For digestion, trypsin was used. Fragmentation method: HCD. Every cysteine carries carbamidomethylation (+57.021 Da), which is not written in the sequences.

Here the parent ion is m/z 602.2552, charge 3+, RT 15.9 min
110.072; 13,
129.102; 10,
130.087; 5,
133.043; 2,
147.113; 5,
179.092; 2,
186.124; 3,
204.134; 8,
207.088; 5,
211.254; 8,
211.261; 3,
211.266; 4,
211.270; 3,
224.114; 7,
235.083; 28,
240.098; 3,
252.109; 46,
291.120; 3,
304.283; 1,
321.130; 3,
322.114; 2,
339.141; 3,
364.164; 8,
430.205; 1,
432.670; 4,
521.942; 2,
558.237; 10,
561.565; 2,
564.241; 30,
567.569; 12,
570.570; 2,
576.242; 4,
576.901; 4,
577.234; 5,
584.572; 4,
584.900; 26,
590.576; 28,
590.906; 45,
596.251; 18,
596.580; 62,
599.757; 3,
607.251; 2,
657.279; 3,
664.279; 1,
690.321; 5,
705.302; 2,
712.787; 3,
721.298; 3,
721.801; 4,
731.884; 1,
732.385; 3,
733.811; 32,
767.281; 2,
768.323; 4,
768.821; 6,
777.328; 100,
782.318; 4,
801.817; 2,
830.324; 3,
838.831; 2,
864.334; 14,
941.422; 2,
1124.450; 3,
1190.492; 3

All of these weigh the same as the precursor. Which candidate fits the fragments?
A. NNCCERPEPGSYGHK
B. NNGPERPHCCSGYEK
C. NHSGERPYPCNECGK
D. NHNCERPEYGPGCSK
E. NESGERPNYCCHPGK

Answer C: NHSGERPYPCNECGK. Matched b and y ions by option: 1 for A, 1 for B, 16 for C, 4 for D and 2 for E.

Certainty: 99%
Peak labels:
mz,ion
110.072,Imm-H
129.102,y1-H2O
130.087,y1-NH3
133.043,Imm-C(cam)
147.113,y1
186.124,y2-H2O
204.134,y2
224.114,a2
235.083,b2-NH3
252.109,b2
321.130,b3-H2O
322.114,b3-NH3
339.141,b3
364.164,y3
430.205,int. SGER
432.670,y7 2+
564.241,y14 3+
596.251,precursor-H2O 3+
596.580,precursor-NH3 3+
599.757,b10 2+
607.251,y5
664.279,b6-NH3
705.302,y11 2+
712.787,b12-NH3 2+
721.298,b12 2+
721.801,b12 2+ iso1
733.811,y12 2+
767.281,y6
768.323,y13-H2O 2+
768.821,y13-NH3 2+
777.328,y13 2+
864.334,y7
941.422,b8
1124.450,y9